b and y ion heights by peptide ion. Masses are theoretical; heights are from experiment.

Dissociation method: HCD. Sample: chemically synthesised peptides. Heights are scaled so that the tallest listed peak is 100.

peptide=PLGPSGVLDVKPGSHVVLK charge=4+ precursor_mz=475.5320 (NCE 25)
147.1128 11 y1
211.1441 27 b2
260.1969 6 y2
268.1656 7 b3
298.2000 2 y5++
355.2256 20 y10+++
359.2653 6 y3
393.5679 5 y11+++
418.7531 25 y8++
431.2626 71 y12+++
452.2504 5 b5
458.3337 6 y4
464.2854 8 y13+++
481.2648 14 b15+++
482.8005 18 y9++
509.2718 56 b6
512.3032 3 y15+++
514.2876 9 b16+++
532.3348 26 y10++
544.6542 31 y16+++
547.3104 8 b17+++
563.6613 80 y17+++
580.8373 2 b12++
585.0051 7 b18+++
589.8482 78 y11++
601.3560 13 y18+++
608.3402 52 b7
609.3481 15 b13++
646.3903 100 y12++
695.9245 3 y13++
721.3936 5 b15++
724.4352 13 y14++
739.4461 3 y7
767.9512 20 y15++
816.4776 3 y16++
836.4988 32 y8
844.9883 4 y17++

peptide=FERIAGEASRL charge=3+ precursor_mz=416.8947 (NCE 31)
132.1019 6 y1
217.1133 7 b3++
223.6397 2 y4++
273.6554 2 b4++
277.1183 6 b2
288.2030 5 y2
309.1739 1 b5++
337.6847 2 b6++
375.2350 44 y3
433.2194 45 b3
446.2722 95 y4
486.7829 45 y9++
546.3035 15 b4
551.3042 100 y10++
575.3148 22 y5
617.3406 13 b5
632.3362 61 y6
674.3621 37 b6
703.3734 21 y7
803.4046 14 b7
816.4574 8 y8

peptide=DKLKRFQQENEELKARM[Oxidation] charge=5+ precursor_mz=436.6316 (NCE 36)
166.0532 44 y1
244.1292 24 b2
261.1469 20 y4++
306.1836 6 b7+++
317.6889 47 y5++
322.1544 15 y2
357.2133 16 b3
382.2102 12 y6++
391.8840 4 b9+++
393.1915 100 y3
394.7425 4 b6++
446.7315 32 y7++
458.7718 31 b7++
503.7529 38 y8++
521.2864 65 y4
522.8011 27 b8++
568.2742 9 y9++
587.3224 22 b9++
634.3705 16 y5
644.3439 12 b10++
763.4131 10 y6

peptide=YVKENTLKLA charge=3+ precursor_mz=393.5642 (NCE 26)
203.1390 34 y2
222.6627 2 y4++
260.6419 1 b4++
263.1390 14 b2
273.1865 4 y5++
331.2340 41 y3
368.1872 2 b6++
391.2340 2 b3
444.3181 29 y4
458.7767 96 y8++
508.3109 100 y9++
520.2766 8 b4
545.3657 9 y5
634.3195 7 b5
659.4086 8 y6
735.3672 6 b6
788.4512 26 y7
848.4512 5 b7
916.5462 3 y8

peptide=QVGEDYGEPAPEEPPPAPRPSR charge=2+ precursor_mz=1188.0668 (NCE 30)
175.1190 5 y1
359.2037 6 y3
414.1983 2 b4
612.3576 2 y5
665.3491 4 y12++
692.2886 3 b6
749.3940 38 y14++
780.4475 2 y7
813.9153 2 y15++
842.4261 5 y16++
877.5002 2 y8
878.3527 10 b8
923.9578 100 y17++
974.5530 65 y9
981.4713 13 y18++
1046.4425 5 b10
1074.5033 5 y20++
1103.5956 5 y10
1329.6909 5 y12
1401.5804 12 b13
1497.7809 7 y14

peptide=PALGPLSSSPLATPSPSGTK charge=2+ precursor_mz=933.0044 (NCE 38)
147.1128 7 y1
169.0972 71 b2
282.1812 20 b3
305.1819 11 y3
339.2027 18 b4
392.2140 11 y4
489.2667 80 y5
576.2988 13 y6
673.3515 100 y7
774.3992 26 y8
792.4174 7 y17++
810.4356 6 b9
845.4363 14 y9
958.5204 8 y10
1055.5731 39 y11
1142.6052 8 y12
1229.6372 12 y13
1316.6692 9 y14
1583.8275 6 y17

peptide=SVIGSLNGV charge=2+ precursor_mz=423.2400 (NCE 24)
118.0863 19 y1
187.1077 53 b2
659.3723 100 y7
728.3937 27 b8

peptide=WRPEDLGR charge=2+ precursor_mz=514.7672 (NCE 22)
175.1190 8 y1
343.1877 18 b2
345.2245 100 y3
460.2514 6 y4
569.2831 6 b4
684.3100 83 b5
686.3468 33 y6
854.4155 5 b7

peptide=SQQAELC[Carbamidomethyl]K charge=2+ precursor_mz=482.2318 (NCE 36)
147.1128 37 y1
216.0979 52 b2
307.1435 100 y2
344.1565 4 b3
415.1936 3 b4
420.2275 44 y3
549.2701 22 y4
620.3073 33 y5
748.3658 18 y6

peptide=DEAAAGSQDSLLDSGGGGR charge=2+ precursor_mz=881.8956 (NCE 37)
175.1190 9 y1
245.0768 100 b2
289.1619 4 y3
316.1139 89 b3
346.1833 7 y4
387.1510 25 b4
403.2048 14 y5
458.1881 4 b5
490.2368 100 y6
605.2638 38 y7
718.3478 36 y8
831.4319 19 y9
918.4639 59 y10
1033.4908 39 y11
1161.5494 15 y12
1248.5815 26 y13
1305.6029 56 y14
1376.6400 33 y15
1447.6771 8 y16

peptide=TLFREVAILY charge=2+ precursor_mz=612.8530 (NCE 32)
182.0812 27 y1
215.1390 2 b2
295.1652 28 y2
373.7134 1 b6++
408.2493 1 y3
409.2320 3 b7++
465.7740 1 b8++
518.3085 2 b4
647.3511 2 b5
746.4196 7 b6
817.4567 59 b7
863.4985 1 y7
930.5407 100 b8
1010.5670 5 y8
1043.6248 22 b9